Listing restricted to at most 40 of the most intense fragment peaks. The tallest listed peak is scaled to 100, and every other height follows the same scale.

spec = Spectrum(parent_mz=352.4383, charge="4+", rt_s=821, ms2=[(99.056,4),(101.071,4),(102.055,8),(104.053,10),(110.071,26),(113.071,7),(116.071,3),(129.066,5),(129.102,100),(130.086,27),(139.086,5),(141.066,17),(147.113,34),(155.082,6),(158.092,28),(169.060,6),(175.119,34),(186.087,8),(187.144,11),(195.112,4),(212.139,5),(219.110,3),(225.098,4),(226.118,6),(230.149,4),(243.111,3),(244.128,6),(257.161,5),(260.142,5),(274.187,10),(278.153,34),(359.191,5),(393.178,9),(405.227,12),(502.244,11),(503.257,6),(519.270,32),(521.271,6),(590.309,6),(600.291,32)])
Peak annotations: y1 +K 147.113 | y2 +M 278.153 | y3 +D 393.178 | y4 +K 521.271 | b2 +TK 230.149 | b3 +E 359.191 | y1-18 129.102 | y1-17 130.086 | y2-18 260.142 | y4-18 503.257 | b2-18 212.139 | immonium Q 101.071 | immonium E 102.055 | immonium M 104.053
Matches: {"TKEANQTIKDMK": "99%"}
PTMs: none
Molecular formula: C58H103N17O21S
Calculated mass: 1405.7235 Da
Precursor error: +0.4 ppm
Share of listed intensity explained: 47%
Bond coverage: 6 of 11
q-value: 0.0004
From protein: Periplasmic binding family protein (BG04_4294, A0A0B6A8T1)
Location: 172-183
Species: Priestia megaterium

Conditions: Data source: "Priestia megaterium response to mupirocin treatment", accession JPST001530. This sample is of Priestia megaterium NBRC 15308 = ATCC 14581 origin. The sample: strain: NBRC 15308 (ATCC 14581). The proteins were cleaved with trypsin. Acquisition was done on Q Exactive.